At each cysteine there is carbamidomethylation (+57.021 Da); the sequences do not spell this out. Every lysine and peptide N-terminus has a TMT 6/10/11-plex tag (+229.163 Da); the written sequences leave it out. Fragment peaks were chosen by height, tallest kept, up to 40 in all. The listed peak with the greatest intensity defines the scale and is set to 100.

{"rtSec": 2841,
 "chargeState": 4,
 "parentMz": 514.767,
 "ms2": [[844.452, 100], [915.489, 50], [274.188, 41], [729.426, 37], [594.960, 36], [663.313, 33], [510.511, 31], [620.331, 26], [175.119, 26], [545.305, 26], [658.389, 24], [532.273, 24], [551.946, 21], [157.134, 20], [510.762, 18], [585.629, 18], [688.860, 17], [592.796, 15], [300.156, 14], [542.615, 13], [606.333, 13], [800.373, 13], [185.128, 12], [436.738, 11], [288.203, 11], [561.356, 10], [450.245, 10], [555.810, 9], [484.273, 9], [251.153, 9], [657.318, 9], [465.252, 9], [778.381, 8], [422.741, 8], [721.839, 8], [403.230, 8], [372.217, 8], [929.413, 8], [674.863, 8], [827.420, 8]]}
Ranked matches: {"DRLEEVREHMEEVR": 0.99}
Modifications: only the fixed ones; Theoretical neutral mass: 2055.0370 Da; Intensity explained: 52%; Bonds covered: 11 of 13; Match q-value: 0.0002; Protein: Apolipoprotein E (Apoe, P08226); Position in protein: 237-250; Taxon: Mus musculus; Stretches of unproven order: D1-R2, V6-R7
Peak annotations: {"175.12": "y1", "251.15": "b2^2", "274.19": "y2", "372.22": "b4^2", "403.23": "y3", "436.74": "b5^2", "465.25": "b9^3", "484.27": "b2-NH3", "510.51": "parent-NH3^4", "510.76": "parent-NH3^4 iso1", "532.27": "y4", "551.95": "b11^3", "555.81": "b7-NH3^2", "592.80": "y9^2", "594.96": "b12^3", "620.33": "b8-NH3^2", "657.32": "y10^2", "663.31": "y5", "688.86": "b9-NH3^2", "721.84": "y11^2", "778.38": "y12^2", "800.37": "y6", "827.42": "b11^2", "929.41": "y7"}

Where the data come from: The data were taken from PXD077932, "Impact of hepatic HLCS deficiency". Species sampled: Mus musculus. Recorded for this sample: run type: fraction series; material: liver; genotype: Hlcs floxed; time: 24 h fasted; tmt mix: eGFP-injected control and iCre-injected Hlcs liver knockout; fraction: 7. The protein sample was treated with trypsin for digestion. These are HCD spectra acquired on Orbitrap Fusion Lumos.